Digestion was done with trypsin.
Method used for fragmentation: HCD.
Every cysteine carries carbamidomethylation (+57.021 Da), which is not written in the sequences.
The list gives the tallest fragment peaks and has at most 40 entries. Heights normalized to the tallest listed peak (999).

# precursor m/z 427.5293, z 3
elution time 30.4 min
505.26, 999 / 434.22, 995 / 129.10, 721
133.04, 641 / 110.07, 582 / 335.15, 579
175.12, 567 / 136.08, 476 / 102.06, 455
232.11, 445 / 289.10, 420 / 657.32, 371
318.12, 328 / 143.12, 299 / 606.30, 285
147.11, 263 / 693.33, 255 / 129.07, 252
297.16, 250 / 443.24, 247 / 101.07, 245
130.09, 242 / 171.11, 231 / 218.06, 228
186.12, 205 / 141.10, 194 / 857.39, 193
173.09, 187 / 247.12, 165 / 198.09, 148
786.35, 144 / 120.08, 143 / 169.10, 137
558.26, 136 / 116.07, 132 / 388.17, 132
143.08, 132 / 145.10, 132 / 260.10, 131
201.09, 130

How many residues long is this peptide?
It has 12 residues.

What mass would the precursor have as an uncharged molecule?
1279.566 Da. Working: subtract the proton mass 1.00728 from the m/z, then multiply by 3.

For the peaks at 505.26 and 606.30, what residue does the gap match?
The difference is 101.04, which corresponds to threonine (T), residue mass 101.05.

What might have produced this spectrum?
AGCVAESTAVCR, 99%

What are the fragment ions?
175.12 → y1
335.15 → y2
434.22 → y3
505.26 → y4
606.30 → y5
693.33 → y6
129.07 → b2
289.10 → b3
388.17 → b4
318.12 → y2-NH3
101.07 → a2
102.06 → imm. E
133.04 → imm. C(cam)

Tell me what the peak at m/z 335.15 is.
Peak m/z 335.15 -> y2: the last 2 residues (CR), charge 1+.